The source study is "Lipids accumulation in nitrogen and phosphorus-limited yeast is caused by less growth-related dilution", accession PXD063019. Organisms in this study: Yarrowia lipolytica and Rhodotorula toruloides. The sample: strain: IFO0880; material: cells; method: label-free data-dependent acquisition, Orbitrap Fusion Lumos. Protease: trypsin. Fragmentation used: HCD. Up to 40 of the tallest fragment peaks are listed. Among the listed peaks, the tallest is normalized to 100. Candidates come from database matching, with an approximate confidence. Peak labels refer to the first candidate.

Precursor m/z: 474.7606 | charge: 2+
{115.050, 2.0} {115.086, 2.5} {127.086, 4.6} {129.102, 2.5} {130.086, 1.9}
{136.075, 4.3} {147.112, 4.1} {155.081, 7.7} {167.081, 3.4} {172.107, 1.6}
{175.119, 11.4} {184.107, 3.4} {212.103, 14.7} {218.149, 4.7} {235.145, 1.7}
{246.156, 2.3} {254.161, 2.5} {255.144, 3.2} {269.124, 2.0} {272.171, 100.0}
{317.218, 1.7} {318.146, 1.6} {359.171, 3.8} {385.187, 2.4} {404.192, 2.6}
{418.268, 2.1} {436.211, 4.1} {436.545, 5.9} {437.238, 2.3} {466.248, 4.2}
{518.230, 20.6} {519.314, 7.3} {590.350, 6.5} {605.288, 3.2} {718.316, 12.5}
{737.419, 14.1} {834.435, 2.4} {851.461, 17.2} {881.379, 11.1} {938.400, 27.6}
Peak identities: 147.112 (y1), 218.149 (y2), 317.218 (y3), 418.268 (y4), 519.314 (y5), 590.350 (y6), 737.419 (y7), 851.461 (y8), 212.103 (b2), 359.171 (b3), 129.102 (y1-H2O), 130.086 (y1-NH3), 834.435 (y8-NH3), 184.107 (a2), 466.248 (precursor-NH3(2+))
Peptide: PNFATTVAK (confident, 99%)
Theoretical neutral mass: 947.5076 Da; Bonds covered: 8 of 8